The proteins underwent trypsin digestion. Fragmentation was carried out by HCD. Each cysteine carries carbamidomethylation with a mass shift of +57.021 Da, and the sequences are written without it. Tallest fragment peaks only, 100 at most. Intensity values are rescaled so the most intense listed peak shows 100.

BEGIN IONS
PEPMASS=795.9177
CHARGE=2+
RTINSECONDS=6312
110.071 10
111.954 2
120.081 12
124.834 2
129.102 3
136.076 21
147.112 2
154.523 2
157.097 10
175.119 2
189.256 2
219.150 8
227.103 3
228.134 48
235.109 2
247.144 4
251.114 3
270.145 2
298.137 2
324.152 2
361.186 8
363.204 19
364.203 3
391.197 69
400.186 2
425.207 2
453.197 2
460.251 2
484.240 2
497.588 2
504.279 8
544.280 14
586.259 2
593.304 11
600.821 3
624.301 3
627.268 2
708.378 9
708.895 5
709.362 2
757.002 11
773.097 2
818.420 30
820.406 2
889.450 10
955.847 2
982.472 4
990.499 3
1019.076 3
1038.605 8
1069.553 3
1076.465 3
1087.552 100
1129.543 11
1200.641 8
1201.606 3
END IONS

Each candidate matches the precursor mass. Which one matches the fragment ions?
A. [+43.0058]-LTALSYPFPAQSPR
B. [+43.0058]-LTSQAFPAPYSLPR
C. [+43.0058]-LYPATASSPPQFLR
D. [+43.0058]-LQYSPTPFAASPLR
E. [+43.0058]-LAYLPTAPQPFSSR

Candidate E: [+43.0058]-LAYLPTAPQPFSSR. Counting the matched b and y ions gives 2 for A, 3 for B, 2 for C, 2 for D and 13 for E.

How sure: 0.99
Peak labels: {"immonium F": 120.08, "a1": 129.10, "immonium Y": 136.08, "b1": 157.10, "y1": 175.12, "b2": 228.13, "int. AY": 235.11, "int. PTA": 270.15, "a3": 363.20, "b3": 391.20, "b4": 504.28, "y10(2+)": 544.28, "y5": 593.30, "y11(2+)": 600.82, "y13-17(2+)": 709.36, "y7": 818.42, "y8": 889.45, "y9": 990.50, "y10": 1087.55, "y11": 1200.64}